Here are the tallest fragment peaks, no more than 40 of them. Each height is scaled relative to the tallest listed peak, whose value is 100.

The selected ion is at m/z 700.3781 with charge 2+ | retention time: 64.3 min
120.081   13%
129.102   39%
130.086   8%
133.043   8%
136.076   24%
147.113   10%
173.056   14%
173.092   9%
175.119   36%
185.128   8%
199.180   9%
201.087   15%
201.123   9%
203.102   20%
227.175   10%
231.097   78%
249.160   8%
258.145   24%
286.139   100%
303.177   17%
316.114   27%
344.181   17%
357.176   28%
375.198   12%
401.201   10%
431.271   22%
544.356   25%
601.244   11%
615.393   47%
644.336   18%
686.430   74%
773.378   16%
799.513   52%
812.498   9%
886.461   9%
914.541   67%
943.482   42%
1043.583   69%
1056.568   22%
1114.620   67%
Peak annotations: y1 +R = 175.119, y2 +Q = 303.177, y3 +K = 431.271, y4 +L = 544.356, y5 +A = 615.393, y6 +A = 686.430, y7 +L = 799.513, y8 +D = 914.541, y9 +E = 1043.583, y10 +A = 1114.620, b2 +DG = 173.056, b3 +L = 286.139, b4 +A = 357.176, b6 +ED = 601.244, a3 = 258.145, internal-AE-CO = 173.092, internal-LA = 185.128, internal-AE = 201.087, internal-AED = 316.114
Candidate peptides:
1) DGLAEDLAALKQR, 0.90
Mass error: -3.6 ppm
Cleavages seen: 11 of 12
Source protein: Peripherin (PRPH, P41219)
Position in protein: 170-182
Protein's organism: Homo sapiens
Neutral mass: 1398.742 Da
Residues the ladder does not order: D1-G2

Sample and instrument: The specimen is from Homo sapiens. Digested with trypsin. Which fragmentation method? HCD.